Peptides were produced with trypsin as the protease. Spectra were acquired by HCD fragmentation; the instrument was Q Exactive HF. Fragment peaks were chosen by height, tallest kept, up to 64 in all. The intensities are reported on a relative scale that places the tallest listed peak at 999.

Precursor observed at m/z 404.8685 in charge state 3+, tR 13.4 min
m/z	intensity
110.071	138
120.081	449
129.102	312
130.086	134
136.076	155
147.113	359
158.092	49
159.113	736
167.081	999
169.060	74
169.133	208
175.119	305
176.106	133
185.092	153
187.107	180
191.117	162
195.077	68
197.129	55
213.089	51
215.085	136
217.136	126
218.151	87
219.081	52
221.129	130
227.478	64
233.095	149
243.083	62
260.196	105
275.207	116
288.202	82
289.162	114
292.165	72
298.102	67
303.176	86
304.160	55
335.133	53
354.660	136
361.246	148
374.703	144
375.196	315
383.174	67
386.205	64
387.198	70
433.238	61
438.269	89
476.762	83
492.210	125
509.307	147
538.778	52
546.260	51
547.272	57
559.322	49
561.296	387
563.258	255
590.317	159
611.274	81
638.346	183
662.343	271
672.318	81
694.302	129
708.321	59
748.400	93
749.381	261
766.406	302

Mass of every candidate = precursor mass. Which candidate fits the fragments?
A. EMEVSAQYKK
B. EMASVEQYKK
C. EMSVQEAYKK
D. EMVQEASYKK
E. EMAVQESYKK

Selected: C, EMSVQEAYKK.

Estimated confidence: 99%
Matched peaks: 147.113 (y1), 275.207 (y2), 438.269 (y3), 509.307 (y4), 638.346 (y5), 766.406 (y6), 433.238 (y7(2+)), 289.162 (y7(3+)), 476.762 (y8(2+)), 129.102 (y1-H2O), 130.086 (y1-NH3), 748.400 (y6-H2O), 749.381 (y6-NH3), 374.703 (y6-H2O(2+)), 375.196 (y6-NH3(2+)), 243.083 (b2-H2O), 233.095 (a2), 492.210 (int. QEAY), 136.076 (imm. Y)